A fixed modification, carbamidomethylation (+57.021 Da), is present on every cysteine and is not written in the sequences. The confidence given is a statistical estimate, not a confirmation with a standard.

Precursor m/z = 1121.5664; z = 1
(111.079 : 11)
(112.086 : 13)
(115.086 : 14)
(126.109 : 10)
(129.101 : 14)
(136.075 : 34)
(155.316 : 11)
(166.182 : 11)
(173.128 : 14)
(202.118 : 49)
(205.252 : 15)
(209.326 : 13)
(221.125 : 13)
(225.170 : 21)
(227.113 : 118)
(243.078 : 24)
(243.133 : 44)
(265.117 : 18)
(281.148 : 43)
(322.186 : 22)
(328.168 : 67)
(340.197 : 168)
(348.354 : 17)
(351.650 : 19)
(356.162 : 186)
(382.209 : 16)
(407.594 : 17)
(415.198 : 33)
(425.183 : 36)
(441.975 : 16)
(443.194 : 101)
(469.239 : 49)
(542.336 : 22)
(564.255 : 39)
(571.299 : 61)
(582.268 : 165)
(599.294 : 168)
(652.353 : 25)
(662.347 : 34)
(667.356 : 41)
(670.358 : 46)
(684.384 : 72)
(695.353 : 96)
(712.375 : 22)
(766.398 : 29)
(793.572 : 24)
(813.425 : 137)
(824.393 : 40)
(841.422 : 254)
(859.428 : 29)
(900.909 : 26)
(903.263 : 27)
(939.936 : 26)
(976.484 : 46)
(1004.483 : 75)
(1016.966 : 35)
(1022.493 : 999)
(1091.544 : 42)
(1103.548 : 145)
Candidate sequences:
1. (pyro)-QMISRIEYV	99%
Elemental formula: C50H80N12O15S | Matched intensity: 47% | Backbone bonds with an ion: 7 of 8 | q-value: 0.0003 | Neutral mass: 1120.559 Da
Assignments:
m/z 281.148: y2
m/z 766.398: y6
m/z 243.078: b2
m/z 356.162: b3
m/z 443.194: b4
m/z 599.294: b5
m/z 712.375: b6
m/z 841.422: b7
m/z 1004.483: b8
m/z 662.347: y5-NH3
m/z 425.183: b4-H2O
m/z 582.268: b5-NH3
m/z 695.353: b6-NH3
m/z 824.393: b7-NH3
m/z 328.168: a3
m/z 415.198: a4
m/z 571.299: a5
m/z 684.384: a6
m/z 813.425: a7
m/z 976.484: a8
m/z 1103.548: prec-H2O
m/z 112.086: immonium R-NH3
m/z 136.075: immonium Y

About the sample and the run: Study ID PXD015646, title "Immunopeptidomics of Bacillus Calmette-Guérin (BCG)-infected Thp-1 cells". The sample: organism: Homo sapiens infected with Mycobacterium bovis BCG; strain: THP-1; material: macrophage-like cells (PMA-differentiated); treatment: infection with BCG-GFP; extract: HLA class I-bound peptides (W6/32 immunoprecipitation); fraction: pooled odd HPLC fractions. Sample preparation did not include digestion with a protease. Mass spectrometer: Orbitrap Fusion Lumos.